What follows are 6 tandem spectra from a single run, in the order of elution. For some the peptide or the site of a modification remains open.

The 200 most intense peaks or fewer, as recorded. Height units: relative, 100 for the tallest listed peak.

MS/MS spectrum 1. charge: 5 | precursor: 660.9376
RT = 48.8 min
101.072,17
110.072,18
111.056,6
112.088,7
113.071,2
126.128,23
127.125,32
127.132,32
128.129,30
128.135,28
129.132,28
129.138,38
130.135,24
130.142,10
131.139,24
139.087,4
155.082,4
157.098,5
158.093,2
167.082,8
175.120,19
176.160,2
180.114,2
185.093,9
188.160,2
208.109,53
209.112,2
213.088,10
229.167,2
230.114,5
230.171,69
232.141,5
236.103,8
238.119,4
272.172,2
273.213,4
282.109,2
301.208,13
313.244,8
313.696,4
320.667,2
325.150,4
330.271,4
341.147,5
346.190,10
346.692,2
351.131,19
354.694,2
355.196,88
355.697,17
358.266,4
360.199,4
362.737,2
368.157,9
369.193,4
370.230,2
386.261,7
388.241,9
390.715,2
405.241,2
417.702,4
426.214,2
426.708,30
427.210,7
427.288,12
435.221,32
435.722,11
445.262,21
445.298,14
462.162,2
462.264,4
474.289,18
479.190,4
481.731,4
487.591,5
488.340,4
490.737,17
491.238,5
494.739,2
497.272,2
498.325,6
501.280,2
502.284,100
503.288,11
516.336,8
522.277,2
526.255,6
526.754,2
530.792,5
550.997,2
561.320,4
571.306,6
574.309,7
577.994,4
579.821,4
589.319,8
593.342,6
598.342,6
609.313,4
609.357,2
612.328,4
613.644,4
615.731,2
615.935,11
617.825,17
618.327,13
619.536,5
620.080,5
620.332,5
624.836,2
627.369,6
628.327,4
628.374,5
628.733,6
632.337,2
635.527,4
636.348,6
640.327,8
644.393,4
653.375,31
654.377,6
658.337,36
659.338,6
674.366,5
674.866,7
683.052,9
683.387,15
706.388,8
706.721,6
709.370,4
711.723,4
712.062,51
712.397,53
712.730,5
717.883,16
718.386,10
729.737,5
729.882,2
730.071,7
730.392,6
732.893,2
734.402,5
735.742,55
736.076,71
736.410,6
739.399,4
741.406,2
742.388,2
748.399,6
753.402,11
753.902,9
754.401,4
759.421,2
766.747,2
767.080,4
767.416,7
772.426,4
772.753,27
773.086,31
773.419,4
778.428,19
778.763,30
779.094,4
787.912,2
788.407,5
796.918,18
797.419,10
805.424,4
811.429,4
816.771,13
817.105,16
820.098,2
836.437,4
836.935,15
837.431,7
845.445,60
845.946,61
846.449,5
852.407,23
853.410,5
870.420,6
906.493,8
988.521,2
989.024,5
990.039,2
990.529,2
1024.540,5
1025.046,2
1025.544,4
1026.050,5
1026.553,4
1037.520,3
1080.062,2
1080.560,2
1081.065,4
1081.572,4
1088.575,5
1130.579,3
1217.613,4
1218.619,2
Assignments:
175.120,y1
232.141,y2
360.199,y3
653.375,y6
405.241,y7++
462.264,y8++
530.792,y9++
574.309,y10++
617.825,y11++
674.366,y12++
717.883,y13++
753.402,y14++
796.918,y15++
845.445,y16++
683.052,y17+++
712.062,y18+++
735.742,y19+++
778.428,y20+++
816.771,y21+++
301.208,b1
388.241,b2
445.262,b3
502.284,b4
589.319,b5
158.093,y1-NH3
636.348,y6-NH3
906.493,y8-NH3
522.277,y9-NH3++
1130.579,y10-NH3
1217.613,y11-NH3
609.313,y11-NH3++
709.370,y13-NH3++
787.912,y15-H2O++
788.407,y15-NH3++
836.437,y16-H2O++
836.935,y16-NH3++
370.230,b2-H2O
571.306,b5-H2O
658.337,b6-H3PO4
870.420,b8-H3PO4
273.213,a1
474.289,a4
561.320,a5
157.098,internal PS-CO
167.082,internal PS-H2O
185.093,internal PS
213.088,internal PN(+0.98)
341.147,internal PN(+0.98)Q
427.288,internal SK(+229.16)-H2O
445.298,internal SK(+229.16)
498.325,internal ASK(+229.16)-H2O
516.336,internal ASK(+229.16)
644.393,internal QASK(+229.16)
101.072,immonium Q
110.072,immonium H
112.088,immonium R-NH3
230.171,cleaved tag
126.128,tag reporter
127.125,tag reporter
127.132,tag reporter
128.129,tag reporter
128.135,tag reporter
129.132,tag reporter
129.138,tag reporter
130.135,tag reporter
130.142,tag reporter
131.139,tag reporter
503.288,b4 M+1
618.327,y11++ M+1
654.377,y6 M+1
659.338,b6-H3PO4 M+1
674.866,y12++ M+1
683.387,y17+++ M+1
712.397,y18+++ M+1
712.730,y18+++ M+2
718.386,y13++ M+1
736.076,y19+++ M+1
736.410,y19+++ M+2
753.902,y14++ M+1
754.401,y14++ M+2
778.763,y20+++ M+1
779.094,y20+++ M+2
797.419,y15++ M+1
817.105,y21+++ M+1
837.431,y16-NH3++ M+1
845.946,y16++ M+1
846.449,y16++ M+2
1218.619,y11-NH3 M+1
Candidate peptides:
  (+229.16)-ASGGSS(+79.97)PN(+0.98)QASK(+229.16)PSASLSSHNRPPVQGR (55%)
  (+229.16)-ASGGSS(+79.97)PNQASK(+229.16)PSASLSSHNRPPVQGR at M+1 (25%)

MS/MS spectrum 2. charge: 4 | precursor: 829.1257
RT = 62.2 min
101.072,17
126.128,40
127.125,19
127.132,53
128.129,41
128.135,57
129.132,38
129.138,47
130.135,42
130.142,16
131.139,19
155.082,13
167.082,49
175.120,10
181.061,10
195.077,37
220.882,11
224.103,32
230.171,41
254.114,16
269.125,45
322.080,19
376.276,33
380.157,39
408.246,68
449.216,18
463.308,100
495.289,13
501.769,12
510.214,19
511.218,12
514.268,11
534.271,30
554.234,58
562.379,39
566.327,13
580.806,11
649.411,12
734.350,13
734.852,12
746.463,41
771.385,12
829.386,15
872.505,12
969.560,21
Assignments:
376.276,y1
463.308,y2
562.379,y3
649.411,y4
746.463,y5
534.271,y8++
495.289,b3
566.327,b4
408.246,y6-H3PO4++
872.505,y7-H3PO4
969.560,y8-H3PO4
514.268,b9-H3PO4++
155.082,internal GP
322.080,internal S(+79.97)GP
101.072,immonium Q
230.171,cleaved tag
126.128,tag reporter
127.125,tag reporter
127.132,tag reporter
128.129,tag reporter
128.135,tag reporter
129.132,tag reporter
129.138,tag reporter
130.135,tag reporter
130.142,tag reporter
131.139,tag reporter
Candidate peptides:
  (+229.16)-GAHAHS(+79.97)GPTSAGSSSVPS(+79.97)PGQPGS(+79.97)PSVSK(+229.16) (25%)
  (+229.16)-GAHAHSGPT(+79.97)SAGSSSVPS(+79.97)PGQPGS(+79.97)PSVSK(+229.16) (10%)
  (+229.16)-GAHAHS(+79.97)GPTSAGSSS(+79.97)VPSPGQPGS(+79.97)PSVSK(+229.16) (5%)
  (+229.16)-GAHAHS(+79.97)GPTSAGS(+79.97)SSVPSPGQPGS(+79.97)PSVSK(+229.16) (5%)

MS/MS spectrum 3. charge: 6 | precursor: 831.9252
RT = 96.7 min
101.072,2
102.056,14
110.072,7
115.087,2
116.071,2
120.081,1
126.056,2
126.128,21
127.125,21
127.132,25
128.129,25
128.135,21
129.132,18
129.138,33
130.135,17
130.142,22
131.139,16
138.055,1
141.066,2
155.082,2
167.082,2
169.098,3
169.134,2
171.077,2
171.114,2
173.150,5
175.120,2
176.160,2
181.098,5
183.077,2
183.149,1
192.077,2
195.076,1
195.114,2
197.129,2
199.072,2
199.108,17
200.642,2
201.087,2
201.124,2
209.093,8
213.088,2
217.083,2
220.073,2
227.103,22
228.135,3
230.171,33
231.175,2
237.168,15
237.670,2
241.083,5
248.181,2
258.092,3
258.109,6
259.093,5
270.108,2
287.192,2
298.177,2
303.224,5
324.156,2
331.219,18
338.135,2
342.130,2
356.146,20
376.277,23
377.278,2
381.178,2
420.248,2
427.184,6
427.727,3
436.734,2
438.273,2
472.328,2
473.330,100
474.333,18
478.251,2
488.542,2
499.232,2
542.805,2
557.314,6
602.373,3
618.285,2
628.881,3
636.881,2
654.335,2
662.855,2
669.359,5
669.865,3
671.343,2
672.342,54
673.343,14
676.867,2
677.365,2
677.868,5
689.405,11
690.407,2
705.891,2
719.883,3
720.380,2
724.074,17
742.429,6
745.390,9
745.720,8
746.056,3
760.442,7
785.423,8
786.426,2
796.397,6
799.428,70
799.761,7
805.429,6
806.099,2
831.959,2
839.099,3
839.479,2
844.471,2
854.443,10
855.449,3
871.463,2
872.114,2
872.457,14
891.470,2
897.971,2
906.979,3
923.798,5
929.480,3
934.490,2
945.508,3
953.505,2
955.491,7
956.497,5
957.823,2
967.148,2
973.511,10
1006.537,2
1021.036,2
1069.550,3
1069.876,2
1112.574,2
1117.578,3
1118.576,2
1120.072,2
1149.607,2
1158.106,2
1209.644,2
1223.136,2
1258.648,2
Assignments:
376.277,y1
473.330,y2
237.168,y2++
602.373,y3
689.405,y4
760.442,y5
331.219,b1
557.314,b3
672.342,b4
785.423,b5
872.457,b6
973.511,b7
742.429,y5-H2O
436.734,y6-NH3++
654.335,b4-H2O
854.443,b6-H2O
955.491,b7-H2O
1149.607,b9-H2O
303.224,a1
945.508,a7
169.134,internal PV-CO
171.114,internal TP-CO
181.098,internal TP-H2O
183.077,internal EA-H2O
195.114,internal PP
197.129,internal PV
199.072,internal SE-H2O
199.108,internal TP
201.087,internal EA
201.124,internal IS
209.093,internal PE-H2O
217.083,internal SE
227.103,internal PE
228.135,internal VQ
241.083,internal EE-H2O
258.092,internal PC(+57.02)
258.109,internal QE
259.093,internal EE
298.177,internal TPV
324.156,internal PPE
338.135,internal EPE-H2O
342.130,internal PED
356.146,internal EPE
381.178,internal PPEG
427.184,internal PEEA
438.273,internal PIVQ
499.232,internal PC(+57.02)LQ
839.479,internal PPEGTK(+229.16)
101.072,immonium Q
102.056,immonium E
230.171,cleaved tag
126.128,tag reporter
127.125,tag reporter
127.132,tag reporter
128.129,tag reporter
128.135,tag reporter
129.132,tag reporter
129.138,tag reporter
130.135,tag reporter
130.142,tag reporter
131.139,tag reporter
231.175,cleaved tag M+1
237.670,y2++ M+1
377.278,y1 M+1
474.333,y2 M+1
673.343,b4 M+1
690.407,y4 M+1
786.426,b5 M+1
855.449,b6-H2O M+1
956.497,b7-H2O M+1
Candidate peptides:
  (+229.16)-TPEDISTPPEGTK(+229.16)PC(+57.02)LQTPVTSERGS(+79.97)PIVQEPEEASEPK(+229.16) at M+1 (40%)
  (+229.16)-TPEDISTPPEGTK(+229.16)PC(+57.02)LQT(+79.97)PVTSERGSPIVQEPEEASEPK(+229.16) at M+1 (25%)
  (+229.16)-TPEDISTPPEGTK(+229.16)PC(+57.02)LQTPVTS(+79.97)ERGSPIVQEPEEASEPK(+229.16) at M+1 (10%)
  (+229.16)-TPEDISTPPEGTK(+229.16)PC(+57.02)LQTPVT(+79.97)SERGSPIVQEPEEASEPK(+229.16) at M+1 (5%)

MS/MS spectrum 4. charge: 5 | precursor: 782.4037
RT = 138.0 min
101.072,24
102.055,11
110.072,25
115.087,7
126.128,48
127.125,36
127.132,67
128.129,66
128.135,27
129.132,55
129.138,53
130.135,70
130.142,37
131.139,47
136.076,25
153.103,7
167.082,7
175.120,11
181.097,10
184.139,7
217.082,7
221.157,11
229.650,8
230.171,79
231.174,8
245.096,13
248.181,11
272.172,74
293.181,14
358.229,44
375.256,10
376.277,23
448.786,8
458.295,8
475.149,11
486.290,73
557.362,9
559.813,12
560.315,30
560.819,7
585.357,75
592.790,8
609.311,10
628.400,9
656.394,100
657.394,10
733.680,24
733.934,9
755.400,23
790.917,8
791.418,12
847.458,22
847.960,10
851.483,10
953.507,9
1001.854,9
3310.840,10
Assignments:
175.120,y1
272.172,y2
358.229,b1
486.290,b2
585.357,b3
656.394,b4
559.813,y7-H3PO4++
755.400,y10-H3PO4++
790.917,y11-H3PO4++
847.458,y12-H3PO4++
458.295,a2
557.362,a3
628.400,a4
245.096,internal PM(+15.99)
475.149,internal PM(+15.99)DD
101.072,immonium Q
102.055,immonium E
136.076,immonium Y
230.171,cleaved tag
126.128,tag reporter
127.125,tag reporter
127.132,tag reporter
128.129,tag reporter
128.135,tag reporter
129.132,tag reporter
129.138,tag reporter
130.135,tag reporter
130.142,tag reporter
131.139,tag reporter
231.174,cleaved tag M+1
560.315,y7-H3PO4++ M+1
560.819,y7-H3PO4++ M+2
657.394,b4 M+1
791.418,y11-H3PO4++ M+1
847.960,y12-H3PO4++ M+1
Candidate peptides:
  (+229.16)-QQVAPM(+15.99)DDETGK(+229.16)ELVLALYDYQEK(+229.16)S(+79.97)PR at M+1 (90%)
Backbone bonds with an ion: 6 of 26

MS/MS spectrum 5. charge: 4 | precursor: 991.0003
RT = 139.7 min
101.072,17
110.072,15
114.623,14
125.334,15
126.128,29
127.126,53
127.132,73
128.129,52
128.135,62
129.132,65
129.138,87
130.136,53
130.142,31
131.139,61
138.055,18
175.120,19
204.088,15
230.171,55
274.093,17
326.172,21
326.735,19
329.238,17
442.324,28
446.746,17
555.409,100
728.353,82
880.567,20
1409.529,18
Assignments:
175.120,y1
728.353,y6
329.238,b1
442.324,b2
555.409,b3
880.567,b6
326.172,internal PLD
101.072,immonium Q
110.072,immonium H
230.171,cleaved tag
126.128,tag reporter
127.126,tag reporter
127.132,tag reporter
128.129,tag reporter
128.135,tag reporter
129.132,tag reporter
129.138,tag reporter
130.136,tag reporter
130.142,tag reporter
131.139,tag reporter
Candidate peptides:
  (+229.16)-VLLPLDTQALSDTPQTPHDSPALPTVNT(+79.97)PPC(+57.02)QAR at M+1 (15%)
  (+229.16)-VLLPLDTQALSDTPQTPHDS(+79.97)PALPTVNTPPC(+57.02)QAR at M+1 (15%)
  (+229.16)-VLLPLDTQALSDTPQT(+79.97)PHDSPALPTVNTPPC(+57.02)QAR at M+1 (10%)
  (+229.16)-VLLPLDTQALSDT(+79.97)PQTPHDSPALPTVNTPPC(+57.02)QAR at M+1 (10%)

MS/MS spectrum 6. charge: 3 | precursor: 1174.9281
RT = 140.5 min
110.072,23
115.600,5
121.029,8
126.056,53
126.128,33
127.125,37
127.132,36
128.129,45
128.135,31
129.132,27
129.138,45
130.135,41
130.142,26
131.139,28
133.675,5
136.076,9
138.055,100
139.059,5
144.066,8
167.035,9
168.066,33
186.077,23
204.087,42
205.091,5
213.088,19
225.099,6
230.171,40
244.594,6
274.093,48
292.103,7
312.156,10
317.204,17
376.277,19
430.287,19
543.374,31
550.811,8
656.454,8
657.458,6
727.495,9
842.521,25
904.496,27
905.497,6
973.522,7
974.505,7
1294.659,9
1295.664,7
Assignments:
376.277,y1
904.496,y6
317.204,b1
430.287,b2
543.374,b3
656.454,b4
727.495,b5
842.521,b6
973.522,y7-H3PO4
1294.659,y10-H3PO4
312.156,internal PDV
110.072,immonium H
136.076,immonium Y
230.171,cleaved tag
126.128,tag reporter
127.125,tag reporter
127.132,tag reporter
128.129,tag reporter
128.135,tag reporter
129.132,tag reporter
129.138,tag reporter
130.135,tag reporter
130.142,tag reporter
131.139,tag reporter
657.458,b4 M+1
905.497,y6 M+1
1295.664,y10-H3PO4 M+1
Candidate peptides:
  (+229.16)-SLLLADSNGYTNLPDVVQPSHS(+79.97)PTENSK(+229.16) at M+1 (85%)
Backbone bonds with an ion: 8 of 27

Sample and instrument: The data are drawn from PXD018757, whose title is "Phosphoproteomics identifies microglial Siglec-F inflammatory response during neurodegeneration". Sample origin: Mus musculus. Recorded for this sample: method: TMT labelled, phosphopeptide enrichment, LC-MS/MS. The sample was digested using trypsin. Peptide fragmentation: HCD.